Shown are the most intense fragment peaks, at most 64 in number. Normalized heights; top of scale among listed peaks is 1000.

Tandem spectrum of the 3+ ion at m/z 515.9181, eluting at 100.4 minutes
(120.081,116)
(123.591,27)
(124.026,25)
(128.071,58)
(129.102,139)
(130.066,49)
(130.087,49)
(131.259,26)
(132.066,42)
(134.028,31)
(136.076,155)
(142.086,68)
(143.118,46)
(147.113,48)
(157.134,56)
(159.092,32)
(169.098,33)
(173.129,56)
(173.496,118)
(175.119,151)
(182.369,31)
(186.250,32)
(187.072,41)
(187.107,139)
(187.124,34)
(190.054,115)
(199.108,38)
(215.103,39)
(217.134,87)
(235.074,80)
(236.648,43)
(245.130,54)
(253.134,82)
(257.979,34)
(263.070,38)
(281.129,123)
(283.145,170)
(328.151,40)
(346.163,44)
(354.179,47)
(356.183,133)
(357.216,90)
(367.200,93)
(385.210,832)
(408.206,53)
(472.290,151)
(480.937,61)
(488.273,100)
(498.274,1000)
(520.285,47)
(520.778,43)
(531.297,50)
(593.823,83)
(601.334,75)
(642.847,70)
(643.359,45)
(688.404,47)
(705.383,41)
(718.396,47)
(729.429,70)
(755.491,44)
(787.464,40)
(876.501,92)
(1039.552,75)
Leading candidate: C[+58.0055]TPFYFKEPSLR
Confidence in the match: secure
Formula: C72H104N16O20S
Theoretical neutral mass: 1544.7334 Da
Precursor mass error: -0.6 ppm
Share of listed intensity explained: 20%
Neutral mass: 1544.732 Da
Order taken from the database: C1-T2, P9-L11
Marked peaks:
136.08,imm(Y)
472.29,y4
175.12,y1
120.08,imm(F)
876.50,y7
593.82,y9++
235.07,a2
601.33,y5
1039.55,y8
729.43,y6
520.29,y8++
236.65,y4++
263.07,b2
134.03,a1

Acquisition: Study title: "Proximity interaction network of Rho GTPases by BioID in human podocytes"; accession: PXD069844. Organism(s): Homo sapiens. Conditions of this sample: material: immortalized podocytes, streptavidin pulldown; treatment: BioID bait Cdc42; genotype: wild type. The proteins underwent trypsin digestion. Acquisition was done on Orbitrap Fusion.